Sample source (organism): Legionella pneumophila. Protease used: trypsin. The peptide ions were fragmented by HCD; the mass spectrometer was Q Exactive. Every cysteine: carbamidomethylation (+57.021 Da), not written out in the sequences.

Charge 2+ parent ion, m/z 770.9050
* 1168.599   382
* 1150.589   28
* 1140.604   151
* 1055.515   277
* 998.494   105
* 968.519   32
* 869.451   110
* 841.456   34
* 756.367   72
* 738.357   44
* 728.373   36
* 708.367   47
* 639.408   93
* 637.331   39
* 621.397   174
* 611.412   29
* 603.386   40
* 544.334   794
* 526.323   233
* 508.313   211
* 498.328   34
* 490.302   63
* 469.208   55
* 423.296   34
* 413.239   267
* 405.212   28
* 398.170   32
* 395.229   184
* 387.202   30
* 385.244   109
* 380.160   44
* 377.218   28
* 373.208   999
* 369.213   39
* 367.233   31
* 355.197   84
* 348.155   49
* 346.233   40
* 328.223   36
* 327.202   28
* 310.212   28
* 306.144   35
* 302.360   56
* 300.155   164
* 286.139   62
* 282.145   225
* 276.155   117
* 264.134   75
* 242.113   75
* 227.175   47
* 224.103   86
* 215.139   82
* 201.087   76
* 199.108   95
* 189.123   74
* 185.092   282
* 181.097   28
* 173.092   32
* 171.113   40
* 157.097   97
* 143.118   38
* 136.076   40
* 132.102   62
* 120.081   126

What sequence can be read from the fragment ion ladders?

Precursor (2+) at m/z 770.9050: neutral mass 1539.795 Da.

y ladder, read from the C-terminal end, beginning with water plus a proton (19.018):
y1 132.102: +113.084 = L/I
y2 189.123: +57.021 = G
y3 276.155: +87.032 = S
y4 373.208: +97.053 = P
The gap from the last y ion to the whole peptide (MH+) is 1167.59, which corresponds to a gap, left open

b series, N-terminal end first, starting from the mass of a proton (1.007):
b2 201.087: +200.080 = perhaps A + E (order unknown)
b3 348.155: +147.068 = F
b? 756.367: +408.212 = a gap, left open
b? 869.451: +113.084 = L/I
b? 998.494: +129.043 = E
b? 1055.515: +57.021 = G
b? 1168.599: +113.084 = L/I

The steps fix <gap 200.080>F<gap 408.212>LEGLPSGL, where a mass stands for residues that they leave open. I and L are not distinguished.

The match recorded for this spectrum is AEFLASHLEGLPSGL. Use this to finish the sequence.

200.080 = AE (calculated 200.080)
408.212 = LASH (calculated 408.212)
Whole peptide: calculated 1539.793 Da, measured 1539.795.

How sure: 99%
What each peak is:
imm. F: 120.08
y1: 132.10
y2-H2O: 171.11
a2: 173.09
y2: 189.12
b2: 201.09
int(PSG-H2O): 224.10
int(PSG): 242.11
y3: 276.16
int(LEG-H2O): 282.15
int(LEG): 300.16
b3: 348.16
y4-H2O: 355.20
y4: 373.21
int(LEGL): 413.24
a7: 728.37
b7-H2O: 738.36
b7: 756.37
a8: 841.46
b8: 869.45
b9: 998.49
b10: 1055.52
a11: 1140.60
b11-H2O: 1150.59
b11: 1168.60